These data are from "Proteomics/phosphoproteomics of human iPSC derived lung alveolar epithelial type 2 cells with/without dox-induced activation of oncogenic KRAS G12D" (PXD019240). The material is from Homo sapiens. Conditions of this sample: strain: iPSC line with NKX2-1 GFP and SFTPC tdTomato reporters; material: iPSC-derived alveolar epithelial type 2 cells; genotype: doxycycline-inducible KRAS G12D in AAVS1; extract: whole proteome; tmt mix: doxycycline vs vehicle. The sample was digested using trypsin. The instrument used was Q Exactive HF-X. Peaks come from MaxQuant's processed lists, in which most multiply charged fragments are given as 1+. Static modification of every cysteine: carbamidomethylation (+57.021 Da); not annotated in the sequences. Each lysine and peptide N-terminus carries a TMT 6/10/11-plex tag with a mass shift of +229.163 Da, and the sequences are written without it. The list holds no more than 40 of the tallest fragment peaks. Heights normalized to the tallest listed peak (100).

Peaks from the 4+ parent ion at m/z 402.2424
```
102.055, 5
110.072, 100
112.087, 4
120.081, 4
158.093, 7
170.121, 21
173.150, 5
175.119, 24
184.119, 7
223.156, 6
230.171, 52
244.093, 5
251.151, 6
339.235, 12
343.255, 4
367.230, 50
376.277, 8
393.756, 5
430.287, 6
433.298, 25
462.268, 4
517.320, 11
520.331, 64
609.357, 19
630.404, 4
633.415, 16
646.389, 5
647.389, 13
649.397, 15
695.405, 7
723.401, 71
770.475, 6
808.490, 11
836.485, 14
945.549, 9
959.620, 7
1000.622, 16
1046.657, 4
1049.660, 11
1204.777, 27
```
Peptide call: HIENIHLSGK 99%
Mods: only the fixed ones
Elemental formula: C66[13C]8H122N18[15N]2O19
Monoisotopic mass: 1604.9404 Da
Precursor error: +0.0 ppm
Bonds covered: 8 of 9
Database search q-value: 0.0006
Protein's organism: Homo sapiens
Measured neutral mass: 1604.940 Da
Peaks accounted for: 102.055 Imm-E | 110.072 Imm-H | 184.119 b1++ | 223.156 IH-CO internal | 230.171 whole tag | 244.093 EN internal | 251.151 IH internal | 339.235 a1 | 367.230 b1 | 376.277 y1 | 433.298 y2 | 520.331 y3 | 609.357 b3 | 633.415 y4 | 695.405 a4 | 723.401 b4 | 770.475 y5 | 808.490 a5 | 836.485 b5